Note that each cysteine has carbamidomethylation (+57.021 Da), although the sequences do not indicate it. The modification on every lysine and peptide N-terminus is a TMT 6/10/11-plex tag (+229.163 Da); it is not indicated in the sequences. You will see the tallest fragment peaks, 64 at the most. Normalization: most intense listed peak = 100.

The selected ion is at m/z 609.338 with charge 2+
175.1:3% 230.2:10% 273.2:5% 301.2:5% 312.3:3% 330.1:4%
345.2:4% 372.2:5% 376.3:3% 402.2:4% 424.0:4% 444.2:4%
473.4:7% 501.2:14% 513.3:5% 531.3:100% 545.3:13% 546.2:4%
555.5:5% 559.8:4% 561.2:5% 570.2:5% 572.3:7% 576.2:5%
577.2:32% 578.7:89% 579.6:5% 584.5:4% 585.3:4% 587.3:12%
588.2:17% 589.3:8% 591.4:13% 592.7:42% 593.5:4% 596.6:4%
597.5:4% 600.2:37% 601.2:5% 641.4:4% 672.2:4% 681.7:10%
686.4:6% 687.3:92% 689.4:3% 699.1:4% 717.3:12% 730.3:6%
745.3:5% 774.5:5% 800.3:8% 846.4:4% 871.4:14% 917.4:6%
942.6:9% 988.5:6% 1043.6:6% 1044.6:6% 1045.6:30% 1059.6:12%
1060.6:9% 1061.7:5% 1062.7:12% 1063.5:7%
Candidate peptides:
#1 AAEADLAATR (near certain, 99%)
Chemical formula: C48[13C]4H89N14[15N]O18
Monoisotopic mass: 1216.6615 Da
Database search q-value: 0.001
Protein match: Uncharacterized protein (PAPYR_6727, A0ABQ8UK83)
Position in protein: 860-869
Taxon: Paratrimastix pyriformis
Measured neutral mass: 1216.661 Da
Assignments: 175.1 y1; 531.3 y5; 717.3 y7; 846.4 y8; 917.4 y9; 301.2 b1; 372.2 b2; 501.2 b3; 572.3 b4; 687.3 b5; 800.3 b6; 871.4 b7; 942.6 b8; 1043.6 b9; 330.1 y3-NH3; 513.3 y5-H2O; 273.2 a1; 473.4 a3; 600.2 precursor-H2O^2

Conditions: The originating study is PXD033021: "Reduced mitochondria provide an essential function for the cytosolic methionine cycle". The analysed material came from Paratrimastix pyriformis. Proteolytic enzyme: trypsin. Spectra from Orbitrap Fusion, fragmentation method CID. Fragment m/z values are accurate only to about 0.5.